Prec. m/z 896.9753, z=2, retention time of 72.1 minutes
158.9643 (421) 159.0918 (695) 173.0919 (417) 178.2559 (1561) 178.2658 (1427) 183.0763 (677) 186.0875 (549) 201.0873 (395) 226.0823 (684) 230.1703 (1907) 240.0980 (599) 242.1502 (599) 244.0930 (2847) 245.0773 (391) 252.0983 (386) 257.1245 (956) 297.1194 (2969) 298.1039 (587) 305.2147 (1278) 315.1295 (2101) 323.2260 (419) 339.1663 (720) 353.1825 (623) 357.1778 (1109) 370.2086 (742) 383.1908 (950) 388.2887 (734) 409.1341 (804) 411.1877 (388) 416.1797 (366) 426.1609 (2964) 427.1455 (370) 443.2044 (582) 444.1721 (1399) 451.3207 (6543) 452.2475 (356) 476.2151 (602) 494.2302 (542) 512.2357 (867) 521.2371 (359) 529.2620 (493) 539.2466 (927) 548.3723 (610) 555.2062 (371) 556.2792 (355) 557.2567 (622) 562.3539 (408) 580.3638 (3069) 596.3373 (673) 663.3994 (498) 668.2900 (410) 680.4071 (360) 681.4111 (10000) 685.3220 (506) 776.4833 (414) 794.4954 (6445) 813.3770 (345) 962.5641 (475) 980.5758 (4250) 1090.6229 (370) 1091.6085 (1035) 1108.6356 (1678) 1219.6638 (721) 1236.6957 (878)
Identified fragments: 451.32: y1 +K[TMTpro]; 580.36: y2 +E; 681.41: y3 +T; 794.50: y4 +I; 980.58: y5 +W; 1108.64: y6 +Q; 1236.70: y7 +Q; 201.09: b2 +EA; 315.13: b3 +N; 444.17: b4 +E; 557.26: b5 +L; 685.32: b6 +Q; 813.38: b7 +Q; 562.35: y2-H2O; 663.40: y3-H2O; 776.48: y4-H2O; 962.56: y5-H2O; 1090.62: y6-H2O; 1091.61: y6-NH3; 1219.66: y7-NH3; 183.08: b2-H2O; 297.12: b3-H2O; 298.10: b3-NH3; 426.16: b4-H2O; 427.15: b4-NH3; 539.25: b5-H2O; 668.29: b6-NH3; 173.09: a2; 416.18: a4; 529.26: a5; 186.09: internal AN; 226.08: internal NE-H2O; 242.15: internal LQ; 244.09: internal NE; 257.12: internal QQ; 339.17: internal NEL-H2O; 357.18: internal NEL; 370.21: internal LQQ; 443.20: internal QQW; 159.09: immonium W; 305.21: whole tag
Suggested sequence: EANELQQWITEK[TMTpro] (very strong, 99%)
Molecular formula: C73[13C]7H126N18[15N]2O26; Intensity explained: 80%; Backbone bonds with an ion: 10 of 11; Source protein: Spectrin alpha chain, non-erythrocytic 1 (Sptan1, P16546); Residues: 1099-1110; Organism: Mus musculus

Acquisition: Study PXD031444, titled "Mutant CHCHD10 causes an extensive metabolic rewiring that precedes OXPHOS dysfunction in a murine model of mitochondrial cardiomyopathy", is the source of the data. Sample from Mus musculus. The peptides result from digestion with trypsin. Tandem mass spectra were obtained on Orbitrap Fusion Lumos by means of HCD fragmentation.